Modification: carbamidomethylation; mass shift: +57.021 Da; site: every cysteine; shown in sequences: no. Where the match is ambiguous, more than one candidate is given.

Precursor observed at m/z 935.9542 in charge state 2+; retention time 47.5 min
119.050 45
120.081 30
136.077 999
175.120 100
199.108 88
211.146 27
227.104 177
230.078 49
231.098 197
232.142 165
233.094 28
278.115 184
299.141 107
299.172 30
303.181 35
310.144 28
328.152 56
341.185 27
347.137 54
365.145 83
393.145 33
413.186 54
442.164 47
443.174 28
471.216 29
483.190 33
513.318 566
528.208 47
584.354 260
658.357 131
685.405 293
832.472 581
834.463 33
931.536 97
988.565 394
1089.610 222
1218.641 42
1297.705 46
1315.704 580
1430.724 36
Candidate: GGYYDPETGVFTAPLAGR, probability 99%
Formula: C85H123N21O27
Monoisotopic mass: 1869.8897 Da
Precursor error: +2.2 ppm
Share of listed intensity explained: 89%
Source protein: EMILIN-1 (EMILIN1, Q9Y6C2)
Residues: 897-914
Observed mass: 1869.894 Da
Identified fragments:
mz,ion
136.077,imm Y
832.472,y8+
1315.704,y13+
513.318,y5+
988.565,y10+
685.405,y7+
584.354,y6+
1089.610,y11+
231.098,internal ET
278.115,b3+
227.104,internal PE
232.142,y2+
658.357,y13++
175.120,y1+
931.536,y9+
199.108,internal PE-CO
328.152,internal PET
442.164,internal YYD
1297.705,y13-H2O+
1218.641,y12+
1430.724,y14+
303.181,y3+
120.081,imm F
310.144,internal PET-H2O
211.146,internal PL

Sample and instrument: Material from Homo sapiens was analysed. The method of fragmentation was HCD.